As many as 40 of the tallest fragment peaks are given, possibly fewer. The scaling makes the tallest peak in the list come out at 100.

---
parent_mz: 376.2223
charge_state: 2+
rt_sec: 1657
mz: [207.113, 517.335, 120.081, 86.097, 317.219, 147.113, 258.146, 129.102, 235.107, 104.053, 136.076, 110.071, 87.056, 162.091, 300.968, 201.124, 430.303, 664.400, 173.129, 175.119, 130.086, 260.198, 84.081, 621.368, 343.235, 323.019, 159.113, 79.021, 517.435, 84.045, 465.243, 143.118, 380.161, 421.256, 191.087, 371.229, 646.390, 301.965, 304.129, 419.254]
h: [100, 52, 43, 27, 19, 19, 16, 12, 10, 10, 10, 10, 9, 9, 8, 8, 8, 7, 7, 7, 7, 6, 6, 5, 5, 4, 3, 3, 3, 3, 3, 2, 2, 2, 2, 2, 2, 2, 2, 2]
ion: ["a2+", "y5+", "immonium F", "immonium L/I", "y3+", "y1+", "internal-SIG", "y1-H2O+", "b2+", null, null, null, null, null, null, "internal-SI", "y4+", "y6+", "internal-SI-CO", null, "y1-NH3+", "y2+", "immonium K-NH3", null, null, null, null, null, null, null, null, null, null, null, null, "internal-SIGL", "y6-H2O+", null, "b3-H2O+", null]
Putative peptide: SFSIGLK
How sure: almost certain, 99%
Other candidates: none
Modified residues: none | Formula: C35H58N8O10 | Monoisotopic mass: 750.4276 Da | Intensity explained: 77% | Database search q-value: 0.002 | Residues whose order the peaks leave open: none

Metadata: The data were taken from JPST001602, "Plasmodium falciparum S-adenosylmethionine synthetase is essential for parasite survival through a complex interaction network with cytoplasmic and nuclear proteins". Conditions of this sample: organism: Plasmodium falciparum; strain: NF54; extract: streptavidin pull-down of biotinylated proteins; method: nanoLC-MS/MS Orbitrap Exploris 480 DDA positive mode. Digestion of the proteins employed trypsin. The peptide ions were fragmented by HCD.